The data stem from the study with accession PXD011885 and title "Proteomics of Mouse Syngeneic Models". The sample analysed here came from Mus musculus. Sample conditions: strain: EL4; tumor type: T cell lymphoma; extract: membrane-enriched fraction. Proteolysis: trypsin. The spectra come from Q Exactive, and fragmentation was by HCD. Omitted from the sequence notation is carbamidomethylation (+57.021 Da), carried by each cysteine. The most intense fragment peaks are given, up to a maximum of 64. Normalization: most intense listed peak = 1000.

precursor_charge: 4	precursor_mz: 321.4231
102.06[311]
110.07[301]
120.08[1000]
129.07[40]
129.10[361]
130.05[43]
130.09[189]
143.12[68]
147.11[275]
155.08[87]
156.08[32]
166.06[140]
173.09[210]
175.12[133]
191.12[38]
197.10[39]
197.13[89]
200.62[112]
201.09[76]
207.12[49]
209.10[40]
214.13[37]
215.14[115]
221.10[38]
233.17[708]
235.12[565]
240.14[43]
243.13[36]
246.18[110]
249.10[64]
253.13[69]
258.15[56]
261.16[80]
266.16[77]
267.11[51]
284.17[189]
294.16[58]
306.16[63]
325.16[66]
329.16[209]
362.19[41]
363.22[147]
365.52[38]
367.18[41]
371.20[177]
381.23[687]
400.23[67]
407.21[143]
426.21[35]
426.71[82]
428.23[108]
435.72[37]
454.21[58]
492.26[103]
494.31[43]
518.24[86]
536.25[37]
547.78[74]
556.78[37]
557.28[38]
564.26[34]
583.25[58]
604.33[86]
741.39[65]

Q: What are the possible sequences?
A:
1. VAEIEHAEKEK 99%

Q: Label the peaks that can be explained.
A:
mz,ion
102.06,imm. E
110.07,imm. H
129.10,y(1)-H2O
130.09,y(1)-NH3
143.12,a(2)
147.11,y(1)
258.15,y(2)-H2O
294.16,y(5)-NH3++
362.19,y(6)-H2O++
371.20,y(6)++
426.71,y(7)-H2O++
428.23,p+++
435.72,y(7)++
492.26,y(8)++
547.78,y(9)-H2O++
556.78,y(9)++
604.33,y(5)
741.39,y(6)

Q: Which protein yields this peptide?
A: T-complex protein 1 subunit beta (Cct2, P80314), residues 264 to 274.

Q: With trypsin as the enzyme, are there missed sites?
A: No cut occurred after K9, so the count is 1.

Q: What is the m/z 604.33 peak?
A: The ion y(5) gives the peak at m/z 604.33; it corresponds to the last 5 residues (AEKEK), charge 1+.

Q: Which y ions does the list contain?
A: y1, y5, y6, y7, y8 and y9.